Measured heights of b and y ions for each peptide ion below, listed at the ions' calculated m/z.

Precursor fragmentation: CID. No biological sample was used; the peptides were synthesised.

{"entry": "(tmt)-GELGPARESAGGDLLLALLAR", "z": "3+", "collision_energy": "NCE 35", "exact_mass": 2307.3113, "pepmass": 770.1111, "ions": [[287.192,2,"b1+"],[416.234,10,"b2+"],[455.769,6,"b7++"],[472.324,2,"y4+"],[520.290,5,"b8++"],[529.318,6,"b3+"],[543.361,5,"y5+"],[563.806,2,"b9++"],[586.340,10,"b4+"],[599.325,3,"b10++"],[627.836,3,"b11++"],[656.445,11,"y6+"],[683.393,1,"b5+"],[713.860,100,"b13++"],[754.430,5,"b6+"],[770.402,4,"b14++"],[777.952,1,"y15++"],[813.470,3,"y16++"],[826.944,20,"b15++"],[861.997,2,"y17++"],[882.614,35,"y8+"],[883.486,35,"b16++"],[890.507,10,"y18++"],[910.531,2,"b7+"],[919.004,19,"b17++"],[947.049,11,"y19++"],[975.547,9,"b18++"],[997.640,2,"y9+"],[1011.571,3,"y20++"],[1032.089,3,"b19++"],[1054.662,3,"y10+"],[1067.607,6,"b20++"],[1111.683,8,"y11+"],[1182.720,4,"y12+"],[1269.753,6,"y13+"],[1398.795,4,"y14+"]]}

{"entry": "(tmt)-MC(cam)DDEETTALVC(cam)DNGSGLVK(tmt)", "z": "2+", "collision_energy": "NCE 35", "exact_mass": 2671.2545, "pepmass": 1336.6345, "ions": [[376.276,7,"y1+"],[475.344,10,"y2+"],[521.241,4,"b2+"],[588.428,7,"y3+"],[636.268,43,"b3+"],[645.450,11,"y4+"],[695.882,1,"y11++"],[731.400,3,"y12++"],[732.482,9,"y5+"],[751.295,74,"b4+"],[789.503,19,"y6+"],[832.448,1,"y14++"],[880.338,22,"b5+"],[903.546,100,"y7+"],[961.491,3,"y16++"],[1009.380,35,"b6+"],[1018.573,20,"y8+"],[1076.517,2,"y18++"],[1110.428,22,"b7+"],[1156.533,3,"y19++"],[1178.604,95,"y9+"],[1211.476,24,"b8+"],[1277.672,57,"y10+"],[1282.513,59,"b9+"],[1390.756,43,"y11+"],[1395.597,70,"b10+"],[1461.793,33,"y12+"],[1494.665,74,"b11+"],[1562.841,22,"y13+"],[1654.696,11,"b12+"],[1663.889,23,"y14+"],[1769.723,69,"b13+"],[1792.931,14,"y15+"],[1883.766,11,"b14+"],[1921.974,32,"y16+"],[1940.787,2,"b15+"]]}

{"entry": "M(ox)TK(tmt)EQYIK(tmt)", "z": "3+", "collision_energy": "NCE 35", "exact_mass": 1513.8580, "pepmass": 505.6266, "ions": [[245.184,2,"y2++"],[249.090,3,"b2+"],[326.715,1,"y3++"],[368.199,11,"b4++"],[376.276,100,"y1+"],[390.744,3,"y4++"],[432.228,10,"b5++"],[455.266,2,"y5++"],[489.360,85,"y2+"],[513.760,8,"b6++"],[570.302,14,"b7++"],[606.348,14,"b3+"],[633.895,1,"y6++"],[652.423,54,"y3+"],[684.419,2,"y7++"],[735.391,9,"b4+"],[780.482,8,"y4+"],[863.449,1,"b5+"],[909.524,2,"y5+"]]}

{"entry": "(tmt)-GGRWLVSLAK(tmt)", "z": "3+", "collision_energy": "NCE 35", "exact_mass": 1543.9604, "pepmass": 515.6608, "ions": [[250.661,27,"b3++"],[343.700,12,"b4++"],[344.213,10,"b2+"],[376.276,44,"y1+"],[400.242,24,"b5++"],[447.313,100,"y2+"],[449.777,29,"b6++"],[493.293,37,"b7++"],[500.314,12,"b3+"],[549.835,29,"b8++"],[560.397,37,"y3+"],[585.353,20,"b9++"],[601.385,2,"y8++"],[629.895,10,"y9++"],[647.429,88,"y4+"],[686.394,29,"b4+"],[746.497,27,"y5+"],[799.478,2,"b5+"],[859.581,5,"y6+"],[898.546,5,"b6+"],[985.578,5,"b7+"],[1045.661,7,"y7+"],[1169.699,5,"b9+"]]}

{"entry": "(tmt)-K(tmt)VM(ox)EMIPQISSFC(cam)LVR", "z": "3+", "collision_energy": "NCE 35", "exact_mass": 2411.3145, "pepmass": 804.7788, "ions": [[343.752,4,"b2++"],[417.270,2,"b3++"],[481.791,16,"b4++"],[547.302,49,"y4+"],[587.428,2,"b1+"],[603.819,100,"y10++"],[660.361,4,"y11++"],[694.370,4,"y5+"],[716.409,10,"b8++"],[772.951,25,"b9++"],[781.403,8,"y6+"],[790.402,4,"y13++"],[868.435,27,"y7+"],[981.519,20,"y8+"],[1093.615,6,"b5+"],[1109.577,6,"y9+"],[1119.609,6,"b15++"],[1206.630,100,"y10+"],[1319.714,2,"y11+"],[1450.755,4,"y12+"]]}